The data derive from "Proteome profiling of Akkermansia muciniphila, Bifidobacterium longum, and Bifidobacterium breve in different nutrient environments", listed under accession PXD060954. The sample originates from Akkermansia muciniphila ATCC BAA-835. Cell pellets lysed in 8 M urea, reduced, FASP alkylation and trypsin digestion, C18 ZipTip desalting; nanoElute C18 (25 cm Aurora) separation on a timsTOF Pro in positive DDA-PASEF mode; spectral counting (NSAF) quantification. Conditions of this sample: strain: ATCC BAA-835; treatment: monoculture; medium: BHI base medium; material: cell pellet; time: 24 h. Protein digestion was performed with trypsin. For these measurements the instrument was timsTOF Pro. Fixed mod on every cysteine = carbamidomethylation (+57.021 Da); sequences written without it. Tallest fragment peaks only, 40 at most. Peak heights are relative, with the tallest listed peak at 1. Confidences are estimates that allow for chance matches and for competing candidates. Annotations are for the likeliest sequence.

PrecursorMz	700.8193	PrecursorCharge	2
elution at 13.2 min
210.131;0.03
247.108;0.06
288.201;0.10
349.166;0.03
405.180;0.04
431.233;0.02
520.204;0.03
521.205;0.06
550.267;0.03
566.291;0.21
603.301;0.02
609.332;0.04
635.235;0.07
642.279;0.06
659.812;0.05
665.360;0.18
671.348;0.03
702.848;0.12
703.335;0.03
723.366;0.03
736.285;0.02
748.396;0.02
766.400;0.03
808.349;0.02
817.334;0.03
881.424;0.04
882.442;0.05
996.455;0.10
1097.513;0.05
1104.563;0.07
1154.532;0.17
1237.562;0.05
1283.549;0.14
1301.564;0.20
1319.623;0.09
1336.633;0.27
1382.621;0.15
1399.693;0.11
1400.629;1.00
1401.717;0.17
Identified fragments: 247.108 = b2 | 288.201 = y2 | 405.180 = b4 | 520.204 = b5 | 566.291 = y4 | 635.235 = b6 | 642.279 = y11-H2O^2+ | 665.360 = y5 | 736.285 = b7 | 748.396 = y6-H2O | 766.400 = y6 | 817.334 = b8-H2O | 881.424 = y7 | 996.455 = y8 | 1097.513 = y9 | 1154.532 = y10 | 1237.562 = y11-CH4SO | 1283.549 = y11-H2O | 1301.564 = y11 | 1400.629 = precursor
Top candidate: VM(ox)GTDDTVYDIR
Confidence in the match: 99%
Modified residues: oxidation on M2
Calculated monoisotopic mass: 1399.6289 Da
Backbone bonds with an ion: 9 of 11
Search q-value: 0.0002
Protein match: Outer membrane autotransporter barrel domain protein (Amuc_0687, B2UPY9)
Protein positions: 536-547
Organism: Akkermansia muciniphila
Precursor neutral mass: 1399.624 Da